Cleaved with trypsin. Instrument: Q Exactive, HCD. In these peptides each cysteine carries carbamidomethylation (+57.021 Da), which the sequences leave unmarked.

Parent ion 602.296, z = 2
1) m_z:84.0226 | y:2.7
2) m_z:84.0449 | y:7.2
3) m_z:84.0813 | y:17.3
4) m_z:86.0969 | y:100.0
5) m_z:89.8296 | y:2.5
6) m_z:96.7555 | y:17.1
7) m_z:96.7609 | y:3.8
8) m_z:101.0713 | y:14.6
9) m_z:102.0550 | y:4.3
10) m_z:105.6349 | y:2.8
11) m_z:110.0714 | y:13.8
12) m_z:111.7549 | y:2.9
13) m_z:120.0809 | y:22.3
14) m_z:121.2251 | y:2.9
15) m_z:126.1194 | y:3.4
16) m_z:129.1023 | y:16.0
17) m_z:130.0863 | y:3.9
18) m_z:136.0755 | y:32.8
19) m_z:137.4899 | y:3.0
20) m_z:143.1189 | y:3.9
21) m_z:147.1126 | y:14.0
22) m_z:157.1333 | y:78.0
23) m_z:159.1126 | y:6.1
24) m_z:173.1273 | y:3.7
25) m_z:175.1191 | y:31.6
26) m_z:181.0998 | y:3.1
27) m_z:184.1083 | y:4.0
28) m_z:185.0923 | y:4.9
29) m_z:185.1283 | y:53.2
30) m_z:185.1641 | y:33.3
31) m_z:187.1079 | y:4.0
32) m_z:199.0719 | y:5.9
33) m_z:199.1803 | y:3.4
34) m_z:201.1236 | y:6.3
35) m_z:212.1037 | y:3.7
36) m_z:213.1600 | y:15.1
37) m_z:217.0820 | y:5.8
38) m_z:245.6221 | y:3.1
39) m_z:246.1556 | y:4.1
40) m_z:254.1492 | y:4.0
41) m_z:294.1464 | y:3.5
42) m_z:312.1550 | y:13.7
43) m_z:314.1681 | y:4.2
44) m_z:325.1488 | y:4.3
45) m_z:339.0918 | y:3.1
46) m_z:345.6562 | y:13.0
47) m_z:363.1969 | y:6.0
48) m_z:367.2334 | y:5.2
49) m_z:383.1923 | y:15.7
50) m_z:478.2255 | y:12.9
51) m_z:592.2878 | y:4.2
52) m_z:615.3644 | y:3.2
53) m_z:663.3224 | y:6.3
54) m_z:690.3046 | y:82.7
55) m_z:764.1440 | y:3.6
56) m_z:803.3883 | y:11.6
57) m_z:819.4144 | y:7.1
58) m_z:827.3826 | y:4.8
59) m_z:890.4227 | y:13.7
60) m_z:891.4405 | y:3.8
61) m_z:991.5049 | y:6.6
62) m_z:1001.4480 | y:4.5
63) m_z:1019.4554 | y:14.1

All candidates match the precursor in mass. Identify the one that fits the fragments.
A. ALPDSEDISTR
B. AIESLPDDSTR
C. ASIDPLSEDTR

Selected: B, AIESLPDDSTR. For the b and y ions, the match counts are 4 for A, 10 for B and 1 for C.

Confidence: 0.99
Explained peaks:
175.1191: y1
363.1969: y3
478.2255: y4
690.3046: y6
345.6562: y6(2+)
803.3883: y7
890.4227: y8
1019.4554: y9
185.1283: b2
314.1681: b3
1001.4480: y9-H2O
383.1923: b4-H2O
157.1333: a2
173.1273: int SL-CO
199.0719: int ES-H2O
201.1236: int SL
217.0820: int ES
84.0449: immonium E-H2O
86.0969: immonium L/I
102.0550: immonium E